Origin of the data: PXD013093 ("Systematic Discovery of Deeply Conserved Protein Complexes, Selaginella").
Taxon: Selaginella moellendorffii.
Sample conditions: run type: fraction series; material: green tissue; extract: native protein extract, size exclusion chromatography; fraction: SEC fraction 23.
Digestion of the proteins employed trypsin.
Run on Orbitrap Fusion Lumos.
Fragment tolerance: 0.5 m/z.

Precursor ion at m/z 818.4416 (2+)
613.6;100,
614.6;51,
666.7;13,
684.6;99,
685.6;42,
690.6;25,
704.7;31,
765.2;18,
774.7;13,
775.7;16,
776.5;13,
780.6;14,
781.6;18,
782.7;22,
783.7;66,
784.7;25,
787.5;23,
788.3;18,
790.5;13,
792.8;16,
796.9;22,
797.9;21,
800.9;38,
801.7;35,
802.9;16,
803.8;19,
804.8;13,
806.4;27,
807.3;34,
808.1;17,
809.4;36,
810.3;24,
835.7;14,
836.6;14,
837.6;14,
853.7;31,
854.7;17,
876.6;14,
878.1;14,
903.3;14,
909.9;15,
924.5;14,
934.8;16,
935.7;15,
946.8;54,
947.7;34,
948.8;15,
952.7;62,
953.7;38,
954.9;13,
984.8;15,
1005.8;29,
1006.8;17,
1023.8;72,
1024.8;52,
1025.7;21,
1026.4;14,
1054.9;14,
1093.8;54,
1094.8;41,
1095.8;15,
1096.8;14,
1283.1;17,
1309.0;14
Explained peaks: 613.6 -> y5 | 684.6 -> y6 +A | 783.7 -> y7 +V | 946.8 -> y8 +Y | 1093.8 -> y9 +F | 1309.0 -> y12 +GSA | 704.7 -> y13 2+ +V | 690.6 -> b7 | 853.7 -> b8 +Y | 952.7 -> b9 +V | 1023.8 -> b10 +A | 934.8 -> b9-H2O | 1005.8 -> b10-H2O | 809.4 -> precursor-H2O 2+ | 614.6 -> y5 13C | 685.6 -> y6 13C | 784.7 -> y7 13C | 854.7 -> b8 13C | 947.7 -> y8 13C | 953.7 -> b9 13C | 1006.8 -> b10-H2O 13C | 1024.8 -> b10 13C | 1094.8 -> y9 13C
Best candidate: DLVGSAFYVAPEVLR (secure)
Chemical formula: C76H118N18O22
Monoisotopic mass: 1634.8668 Da
Precursor mass error: +1.1 ppm
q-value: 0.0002
Neutral mass: 1634.869 Da